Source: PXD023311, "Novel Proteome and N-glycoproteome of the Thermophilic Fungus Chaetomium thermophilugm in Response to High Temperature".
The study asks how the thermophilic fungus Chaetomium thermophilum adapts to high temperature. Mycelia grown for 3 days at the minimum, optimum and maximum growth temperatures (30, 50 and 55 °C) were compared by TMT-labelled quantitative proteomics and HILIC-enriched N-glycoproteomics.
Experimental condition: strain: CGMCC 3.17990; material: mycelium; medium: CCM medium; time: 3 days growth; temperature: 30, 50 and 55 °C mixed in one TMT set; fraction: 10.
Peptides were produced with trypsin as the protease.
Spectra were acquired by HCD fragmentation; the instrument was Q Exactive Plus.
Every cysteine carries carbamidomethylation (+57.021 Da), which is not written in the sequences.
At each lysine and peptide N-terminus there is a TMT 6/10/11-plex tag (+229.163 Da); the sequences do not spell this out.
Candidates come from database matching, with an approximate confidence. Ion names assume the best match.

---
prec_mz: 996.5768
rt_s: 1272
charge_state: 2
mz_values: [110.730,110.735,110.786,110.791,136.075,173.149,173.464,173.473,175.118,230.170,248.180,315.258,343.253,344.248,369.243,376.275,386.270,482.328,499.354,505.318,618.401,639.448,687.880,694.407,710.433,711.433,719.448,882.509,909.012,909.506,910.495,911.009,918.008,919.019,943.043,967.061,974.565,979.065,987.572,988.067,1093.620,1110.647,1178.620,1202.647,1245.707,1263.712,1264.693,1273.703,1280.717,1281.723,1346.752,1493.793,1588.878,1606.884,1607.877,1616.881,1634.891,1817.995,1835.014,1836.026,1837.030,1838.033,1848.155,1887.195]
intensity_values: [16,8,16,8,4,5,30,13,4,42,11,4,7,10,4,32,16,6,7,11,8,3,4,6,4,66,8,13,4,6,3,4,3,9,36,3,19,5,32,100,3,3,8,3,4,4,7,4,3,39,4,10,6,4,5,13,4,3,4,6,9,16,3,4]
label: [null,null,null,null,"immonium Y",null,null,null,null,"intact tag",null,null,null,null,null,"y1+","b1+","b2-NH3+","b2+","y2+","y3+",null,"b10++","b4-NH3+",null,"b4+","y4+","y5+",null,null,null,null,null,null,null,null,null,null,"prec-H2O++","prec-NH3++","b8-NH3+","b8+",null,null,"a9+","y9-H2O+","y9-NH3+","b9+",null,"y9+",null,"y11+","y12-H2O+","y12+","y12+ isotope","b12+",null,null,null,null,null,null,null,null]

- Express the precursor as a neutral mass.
  Computed: 1991.139 Da. Method: (m/z − 1.00728) × 2.

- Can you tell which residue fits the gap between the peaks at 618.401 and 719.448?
  Taking the difference yields 101.047, in agreement with threonine (T), residue mass 101.048.

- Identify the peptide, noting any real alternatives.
  * RLPDQGTIYTLEK (prob. 0.99)

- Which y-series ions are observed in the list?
  y1, y2, y3, y4, y5, y9, y11 and y12.

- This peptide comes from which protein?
  Phosphatase PP2A regulatory subunit A/Splicing factor 3B subunit 1-like HEAT repeat domain-containing protein (CTHT_0026380, G0S6I9, Chaetomium thermophilum), residues 540 to 552.